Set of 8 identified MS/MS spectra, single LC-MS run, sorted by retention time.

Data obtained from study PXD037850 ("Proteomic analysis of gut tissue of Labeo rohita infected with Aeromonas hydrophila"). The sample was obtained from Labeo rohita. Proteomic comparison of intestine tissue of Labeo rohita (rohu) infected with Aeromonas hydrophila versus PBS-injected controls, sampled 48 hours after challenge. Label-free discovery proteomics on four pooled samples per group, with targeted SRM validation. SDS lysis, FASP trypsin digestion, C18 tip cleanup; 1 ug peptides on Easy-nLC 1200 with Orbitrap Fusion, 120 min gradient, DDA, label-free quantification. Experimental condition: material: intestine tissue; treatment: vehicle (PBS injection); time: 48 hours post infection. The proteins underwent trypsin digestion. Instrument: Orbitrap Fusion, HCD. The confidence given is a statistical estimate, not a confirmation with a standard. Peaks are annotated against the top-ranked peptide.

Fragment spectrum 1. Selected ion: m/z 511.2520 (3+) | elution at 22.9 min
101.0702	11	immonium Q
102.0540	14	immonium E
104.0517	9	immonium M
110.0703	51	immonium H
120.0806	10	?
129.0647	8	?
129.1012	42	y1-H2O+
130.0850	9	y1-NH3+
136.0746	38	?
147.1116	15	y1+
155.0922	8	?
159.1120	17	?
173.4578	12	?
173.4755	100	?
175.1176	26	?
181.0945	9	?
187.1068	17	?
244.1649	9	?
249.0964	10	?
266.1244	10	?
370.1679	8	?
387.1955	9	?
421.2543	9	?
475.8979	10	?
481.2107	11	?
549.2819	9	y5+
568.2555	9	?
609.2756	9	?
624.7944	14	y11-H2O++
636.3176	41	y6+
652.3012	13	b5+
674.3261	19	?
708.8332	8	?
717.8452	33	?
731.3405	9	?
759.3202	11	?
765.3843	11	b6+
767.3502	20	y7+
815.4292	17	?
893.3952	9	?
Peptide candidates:
1) KHQEELMSSDTVK: 0.90

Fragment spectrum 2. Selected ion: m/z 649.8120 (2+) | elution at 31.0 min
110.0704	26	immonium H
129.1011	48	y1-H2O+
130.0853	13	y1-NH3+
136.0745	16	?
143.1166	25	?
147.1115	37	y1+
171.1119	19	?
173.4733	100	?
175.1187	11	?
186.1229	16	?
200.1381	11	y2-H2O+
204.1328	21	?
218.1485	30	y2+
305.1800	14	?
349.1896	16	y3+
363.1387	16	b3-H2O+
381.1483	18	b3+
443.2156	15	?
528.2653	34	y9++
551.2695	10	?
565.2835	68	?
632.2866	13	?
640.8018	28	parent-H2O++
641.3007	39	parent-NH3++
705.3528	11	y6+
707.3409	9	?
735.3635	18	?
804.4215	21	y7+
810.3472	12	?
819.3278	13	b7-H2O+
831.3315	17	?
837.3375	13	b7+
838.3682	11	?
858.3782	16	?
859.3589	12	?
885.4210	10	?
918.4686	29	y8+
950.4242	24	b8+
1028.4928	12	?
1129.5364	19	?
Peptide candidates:
1) ENHNVENIMAK: 0.99

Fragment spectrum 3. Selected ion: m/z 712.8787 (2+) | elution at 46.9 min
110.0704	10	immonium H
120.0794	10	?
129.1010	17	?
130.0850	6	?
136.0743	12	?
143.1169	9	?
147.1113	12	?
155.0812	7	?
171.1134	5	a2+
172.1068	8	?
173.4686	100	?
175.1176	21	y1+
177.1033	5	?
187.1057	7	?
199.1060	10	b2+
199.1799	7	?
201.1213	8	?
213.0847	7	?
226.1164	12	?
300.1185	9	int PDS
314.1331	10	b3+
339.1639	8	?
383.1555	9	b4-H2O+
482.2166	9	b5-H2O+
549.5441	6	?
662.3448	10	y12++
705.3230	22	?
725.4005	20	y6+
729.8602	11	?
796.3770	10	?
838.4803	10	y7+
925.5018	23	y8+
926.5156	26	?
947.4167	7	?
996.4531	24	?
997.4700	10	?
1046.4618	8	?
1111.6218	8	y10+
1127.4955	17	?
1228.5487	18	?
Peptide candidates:
1) TPDSVSISIVNHR: 0.99

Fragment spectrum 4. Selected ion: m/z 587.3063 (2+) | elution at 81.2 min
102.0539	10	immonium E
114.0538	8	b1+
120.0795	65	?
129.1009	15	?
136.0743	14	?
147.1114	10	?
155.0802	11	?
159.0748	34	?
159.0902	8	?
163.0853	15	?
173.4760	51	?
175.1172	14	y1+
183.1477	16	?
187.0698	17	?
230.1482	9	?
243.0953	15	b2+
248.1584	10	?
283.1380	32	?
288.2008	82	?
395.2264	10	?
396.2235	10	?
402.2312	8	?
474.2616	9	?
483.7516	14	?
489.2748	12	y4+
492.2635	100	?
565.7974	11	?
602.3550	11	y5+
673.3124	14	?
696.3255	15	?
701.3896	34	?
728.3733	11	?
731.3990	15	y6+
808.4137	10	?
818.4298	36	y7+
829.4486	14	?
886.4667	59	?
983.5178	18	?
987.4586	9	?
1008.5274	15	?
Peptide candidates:
1) (ac)-AELSELTNVR: 0.90

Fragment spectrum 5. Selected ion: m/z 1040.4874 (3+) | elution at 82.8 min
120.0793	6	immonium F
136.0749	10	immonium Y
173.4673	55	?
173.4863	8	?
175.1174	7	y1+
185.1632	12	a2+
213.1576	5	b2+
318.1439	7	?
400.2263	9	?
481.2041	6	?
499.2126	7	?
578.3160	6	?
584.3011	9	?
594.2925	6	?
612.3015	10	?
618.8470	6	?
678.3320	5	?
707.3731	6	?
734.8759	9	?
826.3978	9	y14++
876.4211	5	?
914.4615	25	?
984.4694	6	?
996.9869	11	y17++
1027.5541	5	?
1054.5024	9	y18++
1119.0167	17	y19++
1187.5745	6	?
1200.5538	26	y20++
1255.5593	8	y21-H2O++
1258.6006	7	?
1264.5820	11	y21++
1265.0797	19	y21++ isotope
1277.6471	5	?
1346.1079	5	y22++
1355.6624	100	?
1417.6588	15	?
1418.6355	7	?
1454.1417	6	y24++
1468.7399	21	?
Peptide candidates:
1) LVDTYQYEDNQVGDEDAFSREPFILR: 0.90

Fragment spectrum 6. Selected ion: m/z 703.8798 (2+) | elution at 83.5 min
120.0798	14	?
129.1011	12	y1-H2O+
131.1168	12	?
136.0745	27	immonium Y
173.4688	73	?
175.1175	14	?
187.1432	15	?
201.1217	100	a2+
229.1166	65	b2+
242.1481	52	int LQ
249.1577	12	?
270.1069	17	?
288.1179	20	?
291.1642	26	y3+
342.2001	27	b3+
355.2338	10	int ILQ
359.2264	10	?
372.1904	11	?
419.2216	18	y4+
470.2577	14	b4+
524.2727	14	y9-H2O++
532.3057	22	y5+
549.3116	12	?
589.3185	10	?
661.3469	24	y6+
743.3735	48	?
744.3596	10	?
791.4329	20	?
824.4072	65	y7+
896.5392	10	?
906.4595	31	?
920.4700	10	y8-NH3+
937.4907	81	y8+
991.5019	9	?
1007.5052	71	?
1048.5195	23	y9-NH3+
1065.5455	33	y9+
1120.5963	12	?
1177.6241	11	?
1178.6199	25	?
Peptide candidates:
1) DILQLYELQSGK: 0.99
Probable co-eluting peptide: ADTLTDEINFLR (2+), giving y1+ 175.1175, b3+ 288.1179, y4+ 549.3116, y6+ 791.4329, y7+ 906.4595, y8+ 1007.5052, y9+ 1120.5963

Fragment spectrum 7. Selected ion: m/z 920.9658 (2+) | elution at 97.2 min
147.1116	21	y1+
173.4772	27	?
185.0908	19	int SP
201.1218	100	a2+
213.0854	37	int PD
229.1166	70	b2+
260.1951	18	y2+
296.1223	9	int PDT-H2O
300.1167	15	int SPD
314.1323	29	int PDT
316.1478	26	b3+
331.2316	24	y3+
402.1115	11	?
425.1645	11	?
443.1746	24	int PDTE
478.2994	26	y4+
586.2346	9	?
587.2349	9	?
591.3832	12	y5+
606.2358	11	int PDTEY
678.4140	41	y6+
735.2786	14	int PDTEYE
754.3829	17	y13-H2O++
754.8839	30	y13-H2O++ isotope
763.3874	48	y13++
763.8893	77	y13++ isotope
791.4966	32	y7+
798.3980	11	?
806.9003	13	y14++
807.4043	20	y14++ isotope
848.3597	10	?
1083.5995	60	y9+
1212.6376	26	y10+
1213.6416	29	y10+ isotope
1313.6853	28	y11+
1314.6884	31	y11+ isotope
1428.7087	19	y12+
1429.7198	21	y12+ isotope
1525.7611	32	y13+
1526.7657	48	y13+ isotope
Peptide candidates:
1) DLSPDTEYEISLFALK: 0.99

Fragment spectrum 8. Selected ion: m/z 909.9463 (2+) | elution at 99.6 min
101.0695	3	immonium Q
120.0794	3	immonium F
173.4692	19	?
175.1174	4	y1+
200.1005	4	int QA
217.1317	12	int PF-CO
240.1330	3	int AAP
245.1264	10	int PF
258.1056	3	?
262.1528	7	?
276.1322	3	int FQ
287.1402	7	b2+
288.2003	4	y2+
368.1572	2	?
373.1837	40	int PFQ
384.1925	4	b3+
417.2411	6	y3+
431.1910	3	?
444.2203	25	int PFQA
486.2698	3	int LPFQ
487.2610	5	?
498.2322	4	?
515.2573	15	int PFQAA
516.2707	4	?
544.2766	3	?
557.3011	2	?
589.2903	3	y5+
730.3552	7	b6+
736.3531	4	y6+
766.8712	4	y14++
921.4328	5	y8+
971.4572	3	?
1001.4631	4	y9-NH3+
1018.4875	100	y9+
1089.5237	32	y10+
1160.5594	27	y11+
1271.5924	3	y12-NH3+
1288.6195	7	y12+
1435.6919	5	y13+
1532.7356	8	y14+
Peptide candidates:
1) (ac)-MLPFQAAPGQFGDEIR: 0.99